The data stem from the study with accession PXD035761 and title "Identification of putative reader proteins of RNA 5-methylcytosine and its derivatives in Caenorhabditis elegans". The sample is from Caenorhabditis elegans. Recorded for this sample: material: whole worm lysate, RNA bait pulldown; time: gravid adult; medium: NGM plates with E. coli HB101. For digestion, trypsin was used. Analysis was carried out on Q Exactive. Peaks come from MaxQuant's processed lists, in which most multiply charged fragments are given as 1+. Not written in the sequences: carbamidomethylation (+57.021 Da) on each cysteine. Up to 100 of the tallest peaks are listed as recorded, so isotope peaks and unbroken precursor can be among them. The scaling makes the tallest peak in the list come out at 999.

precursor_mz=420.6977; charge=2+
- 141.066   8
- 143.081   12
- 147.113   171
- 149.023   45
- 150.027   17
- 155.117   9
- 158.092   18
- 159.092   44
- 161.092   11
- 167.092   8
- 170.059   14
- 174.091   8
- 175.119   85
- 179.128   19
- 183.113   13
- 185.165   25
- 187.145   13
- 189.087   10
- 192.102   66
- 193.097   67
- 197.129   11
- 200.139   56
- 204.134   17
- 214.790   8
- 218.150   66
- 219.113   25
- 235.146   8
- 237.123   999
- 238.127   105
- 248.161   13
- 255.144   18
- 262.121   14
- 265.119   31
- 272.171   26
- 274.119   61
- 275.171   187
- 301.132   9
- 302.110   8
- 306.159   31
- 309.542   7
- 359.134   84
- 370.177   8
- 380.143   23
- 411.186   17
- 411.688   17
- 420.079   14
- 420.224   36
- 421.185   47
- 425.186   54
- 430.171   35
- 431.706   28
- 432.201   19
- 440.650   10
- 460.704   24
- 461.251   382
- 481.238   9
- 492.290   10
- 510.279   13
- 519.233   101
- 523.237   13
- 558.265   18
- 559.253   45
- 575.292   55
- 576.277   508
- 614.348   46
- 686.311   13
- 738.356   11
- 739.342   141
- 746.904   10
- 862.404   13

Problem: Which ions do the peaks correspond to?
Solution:
y1 147.113
y2 218.150
y3 275.171
y4 461.251
y5 576.277
y6 739.342
y6^2 370.177
b2 265.119
b3 380.143
y2-H2O 200.139
y5-NH3 559.253
a2 237.123
prec-H2O^2 411.688
internal N(deam)WG 359.134
internal N(deam)WGA 430.171
Imm-W 159.092
a2+i 238.127

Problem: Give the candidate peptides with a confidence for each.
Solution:
1) TYN(deam)WGAK (confident)

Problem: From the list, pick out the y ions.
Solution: y1, y2, y3, y4, y5 and y6.

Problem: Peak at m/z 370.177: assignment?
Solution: m/z 370.177 = y6^2; the last 6 residues (YNWGAK), charge 2+.